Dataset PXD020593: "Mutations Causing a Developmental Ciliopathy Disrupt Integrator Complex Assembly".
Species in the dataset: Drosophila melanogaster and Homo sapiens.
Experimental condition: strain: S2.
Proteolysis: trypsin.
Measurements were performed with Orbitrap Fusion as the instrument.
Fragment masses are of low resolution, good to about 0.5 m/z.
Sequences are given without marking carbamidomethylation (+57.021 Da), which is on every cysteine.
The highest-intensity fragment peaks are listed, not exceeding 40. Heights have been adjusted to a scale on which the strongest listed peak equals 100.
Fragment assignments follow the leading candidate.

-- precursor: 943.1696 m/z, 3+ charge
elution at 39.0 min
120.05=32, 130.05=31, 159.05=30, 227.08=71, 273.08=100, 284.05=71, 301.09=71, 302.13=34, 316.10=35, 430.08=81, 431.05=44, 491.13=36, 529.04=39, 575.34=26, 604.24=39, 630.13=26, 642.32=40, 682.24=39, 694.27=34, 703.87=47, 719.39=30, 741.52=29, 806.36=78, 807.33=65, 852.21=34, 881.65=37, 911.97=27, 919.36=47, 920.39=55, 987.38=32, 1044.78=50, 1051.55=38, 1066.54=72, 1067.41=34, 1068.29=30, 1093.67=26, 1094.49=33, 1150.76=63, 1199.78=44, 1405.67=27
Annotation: y5 491.13, y6 +L 604.24, y7 +D 719.39, y8 +S 806.36, y9 +L 919.36, y10 +F 1066.54, y13 +PEI 1405.67, y13++ 703.87, y21++ 1093.67, y23++ +VL 1199.78, b2 +NW 301.09, b3 +E 430.08, b4 +V 529.04, b5 +L 642.32, b16++ 881.65, b2-NH3 284.05, a2 273.08, imm(F) 120.05, imm(W) 159.05, y10 13C 1067.41
ID: NWEVLVGSSHILSPEIFLSDLGSLSK
Assignment confidence: 90%
Modified residues: none | Elemental formula: C129H203N31O40 | Monoisotopic mass: 2826.4804 Da | Mass error: +2.3 ppm | Bond coverage: 11 of 25 | Species: Drosophila melanogaster | Precursor neutral mass: 2826.487 Da | Order not fixed by the main ion series: N1-W2, V6-S13, P14-I16, G22-K26